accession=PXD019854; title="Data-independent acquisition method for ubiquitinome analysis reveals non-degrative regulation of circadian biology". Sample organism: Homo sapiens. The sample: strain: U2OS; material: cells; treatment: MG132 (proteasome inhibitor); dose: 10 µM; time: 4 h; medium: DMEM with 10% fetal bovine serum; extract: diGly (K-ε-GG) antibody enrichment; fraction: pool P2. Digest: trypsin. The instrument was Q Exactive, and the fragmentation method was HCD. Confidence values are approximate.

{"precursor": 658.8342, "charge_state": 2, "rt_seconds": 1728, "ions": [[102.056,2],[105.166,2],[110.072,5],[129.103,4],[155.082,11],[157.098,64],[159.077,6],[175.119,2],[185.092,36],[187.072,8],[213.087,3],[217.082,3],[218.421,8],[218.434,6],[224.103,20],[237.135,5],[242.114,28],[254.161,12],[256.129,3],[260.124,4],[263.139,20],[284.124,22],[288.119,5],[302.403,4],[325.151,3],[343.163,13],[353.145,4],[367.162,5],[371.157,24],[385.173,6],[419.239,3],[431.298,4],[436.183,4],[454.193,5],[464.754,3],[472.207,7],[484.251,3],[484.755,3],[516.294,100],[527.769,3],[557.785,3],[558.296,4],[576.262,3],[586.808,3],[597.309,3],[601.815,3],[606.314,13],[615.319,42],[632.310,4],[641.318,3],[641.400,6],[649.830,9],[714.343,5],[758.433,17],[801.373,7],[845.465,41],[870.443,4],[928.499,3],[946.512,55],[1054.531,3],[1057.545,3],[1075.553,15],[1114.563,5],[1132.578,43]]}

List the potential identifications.
SPGETSK[GG]PRPF (0.99)

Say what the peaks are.
263.14: y2 +PF, 419.24: y3 +R, 516.29: y4 +P, 758.43: y5 +K[GG], 845.47: y6 +S, 946.51: y7 +T, 1075.55: y8 +E, 1132.58: y9 +G, 615.32: y10^2 +P, 185.09: b2 +SP, 242.11: b3 +G, 371.16: b4 +E, 472.21: b5 +T, 801.37: b7 +SK[GG], 1054.53: b9 +PR, 527.77: b9^2, 928.50: y7-18, 464.75: y7-18^2, 1057.55: y8-18, 1114.56: y9-18, 557.79: y9-18^2, 606.31: y10-18^2, 224.10: b3-18, 353.15: b4-18, 454.19: b5-18, 157.10: a2, 343.16: a4, 649.83: precursor-18^2, 155.08: PG internal, 159.08: GE-28 internal, 187.07: GE internal, 254.16: PR internal, 284.12: PGE internal, 288.12: GET internal, 385.17: PGET internal, 714.34: PGETSK[GG] internal, 102.06: imm E

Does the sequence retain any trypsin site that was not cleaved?
Missed cleavages: none.

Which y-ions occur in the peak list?
y2, y3, y4, y5, y6, y7, y8, y9 and y10.

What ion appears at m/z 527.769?
m/z 527.769 corresponds to b9^2, i.e. the first 9 residues (SPGETSKPR), charge 2+.

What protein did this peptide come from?
NSFL1 cofactor p47 (NSFL1C, Q9UNZ2), residues 140 to 150.